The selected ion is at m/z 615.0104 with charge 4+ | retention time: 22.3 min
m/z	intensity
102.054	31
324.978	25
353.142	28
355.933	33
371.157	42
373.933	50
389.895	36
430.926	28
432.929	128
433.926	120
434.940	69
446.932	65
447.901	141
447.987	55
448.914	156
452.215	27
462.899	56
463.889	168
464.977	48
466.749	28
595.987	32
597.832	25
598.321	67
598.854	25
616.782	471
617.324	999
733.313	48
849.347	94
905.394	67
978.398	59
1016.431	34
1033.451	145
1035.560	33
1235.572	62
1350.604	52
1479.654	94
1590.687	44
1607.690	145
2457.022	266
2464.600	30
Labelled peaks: 1235.572 y11 | 1350.604 y12 | 1479.654 y13 | 849.347 b8 | 978.398 b9 | 1590.687 y14-H2O | 2457.022 precursor
Proposed peptides:
1. AGHPQNDEEEDTNQSSRNESGR (low)
Precursor neutral mass: 2456.012 Da

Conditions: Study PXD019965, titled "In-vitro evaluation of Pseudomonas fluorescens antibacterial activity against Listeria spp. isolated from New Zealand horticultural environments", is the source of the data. Organism(s): Pseudomonas fluorescens. Experimental condition: material: cells; medium: BHI broth; time: 24 h growth; extract: whole-cell lysate, tryptic digest. The proteins were cleaved with trypsin. Data acquired on TripleTOF 6600.